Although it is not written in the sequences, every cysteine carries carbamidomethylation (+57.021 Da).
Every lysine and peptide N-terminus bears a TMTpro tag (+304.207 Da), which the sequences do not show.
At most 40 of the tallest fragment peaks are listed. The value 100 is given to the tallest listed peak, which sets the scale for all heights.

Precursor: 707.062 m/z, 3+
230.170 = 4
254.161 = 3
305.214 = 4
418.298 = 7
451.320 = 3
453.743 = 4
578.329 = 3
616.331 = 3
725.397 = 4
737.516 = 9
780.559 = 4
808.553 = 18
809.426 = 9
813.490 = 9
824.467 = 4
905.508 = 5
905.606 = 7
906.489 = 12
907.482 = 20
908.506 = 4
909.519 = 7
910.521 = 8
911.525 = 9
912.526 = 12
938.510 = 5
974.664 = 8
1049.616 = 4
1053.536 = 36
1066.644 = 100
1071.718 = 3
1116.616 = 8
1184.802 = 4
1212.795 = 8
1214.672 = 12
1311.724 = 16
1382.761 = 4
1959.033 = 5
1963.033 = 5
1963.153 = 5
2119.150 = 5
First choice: ICFVNDPRPQHK [99%]
Modifications: only the fixed ones
Bonds covered: 8 of 11
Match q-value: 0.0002
From protein: Bleomycin hydrolase (Blmh, P70645)
Taxon: Rattus norvegicus
Measured neutral mass: 2118.164 Da
Residues the ladder does not order: P7-R8, P9-H11
Explained peaks:
m/z 1066.644: y6
m/z 1053.536: b6
m/z 813.490: y4
m/z 418.298: b1
m/z 938.510: b5
m/z 1049.616: y6-NH3
m/z 725.397: b3
m/z 305.214: intact tag
m/z 824.467: b4
m/z 254.161: PR internal
m/z 451.320: y1
m/z 578.329: b2
m/z 616.331: PRPQH internal
Looks chimeric with: KAPPPIPPGSQAPPR (3+, m/z 706.76): b2 808.553, y8 809.426, b3 905.606, y11 1116.616, b6 1212.795

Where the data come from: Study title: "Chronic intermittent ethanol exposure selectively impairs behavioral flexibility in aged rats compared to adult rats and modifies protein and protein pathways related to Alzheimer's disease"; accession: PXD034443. Sampled organism(s): Rattus norvegicus. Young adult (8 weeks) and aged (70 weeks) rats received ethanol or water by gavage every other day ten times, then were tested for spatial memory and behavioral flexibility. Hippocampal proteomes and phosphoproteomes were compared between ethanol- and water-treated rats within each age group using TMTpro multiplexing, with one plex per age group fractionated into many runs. Conditions of this sample: material: hippocampus; time: young adult (8 weeks old at start); tmt mix: ethanol gavage and water gavage rats; fraction: 14. Digest: trypsin. Measured on Q Exactive HF.